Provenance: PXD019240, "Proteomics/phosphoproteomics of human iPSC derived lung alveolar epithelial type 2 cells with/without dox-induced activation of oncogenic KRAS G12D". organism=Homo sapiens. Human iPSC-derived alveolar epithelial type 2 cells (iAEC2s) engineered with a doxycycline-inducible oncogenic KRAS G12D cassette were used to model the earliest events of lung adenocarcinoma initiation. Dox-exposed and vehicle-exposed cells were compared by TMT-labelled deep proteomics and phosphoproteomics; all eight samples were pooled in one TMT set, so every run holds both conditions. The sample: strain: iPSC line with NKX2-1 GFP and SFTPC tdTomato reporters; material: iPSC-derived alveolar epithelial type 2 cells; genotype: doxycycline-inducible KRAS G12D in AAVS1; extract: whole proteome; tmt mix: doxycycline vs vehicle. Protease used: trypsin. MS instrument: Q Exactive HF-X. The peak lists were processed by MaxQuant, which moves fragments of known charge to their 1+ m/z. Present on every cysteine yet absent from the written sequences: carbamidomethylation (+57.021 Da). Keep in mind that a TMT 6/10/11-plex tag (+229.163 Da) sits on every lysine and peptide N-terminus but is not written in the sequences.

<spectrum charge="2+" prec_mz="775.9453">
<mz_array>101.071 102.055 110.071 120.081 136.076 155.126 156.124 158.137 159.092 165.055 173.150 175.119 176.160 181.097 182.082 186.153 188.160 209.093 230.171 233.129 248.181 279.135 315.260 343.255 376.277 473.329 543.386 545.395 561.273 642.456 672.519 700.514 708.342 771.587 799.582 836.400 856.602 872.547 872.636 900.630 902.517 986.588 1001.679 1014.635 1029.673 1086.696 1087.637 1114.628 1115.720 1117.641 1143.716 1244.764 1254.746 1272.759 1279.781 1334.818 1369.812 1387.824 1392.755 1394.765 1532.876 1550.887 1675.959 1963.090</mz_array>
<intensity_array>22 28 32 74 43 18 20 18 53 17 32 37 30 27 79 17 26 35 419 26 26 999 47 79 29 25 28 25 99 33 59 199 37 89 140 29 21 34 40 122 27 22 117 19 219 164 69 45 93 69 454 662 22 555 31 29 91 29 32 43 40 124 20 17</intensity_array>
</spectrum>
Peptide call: LKVTEGGEPY (prob. 0.99)
Mass error: +0.2 ppm | Protein match: Neutral alpha-glucosidase AB (GANAB, Q14697) | Residues: 268-277 | Protein's organism: Homo sapiens | Observed mass: 1549.876 Da | Specificity: one end was not made by the enzyme
Annotated peaks: 182.082 -> y1, 279.135 -> y2, 343.255 -> b1, 700.514 -> b2, 799.582 -> b3, 900.630 -> b4, 1029.673 -> b5, 1086.696 -> b6, 1143.716 -> b7, 1272.759 -> b8, 1369.812 -> b9, 1254.746 -> b8-H2O, 315.260 -> a1, 672.519 -> a2, 771.587 -> a3, 872.636 -> a4, 1001.679 -> a5, 1115.720 -> a7, 1244.764 -> a8, 1550.887 -> precursor, 102.055 -> Imm-E, 136.076 -> Imm-Y, 230.171 -> whole tag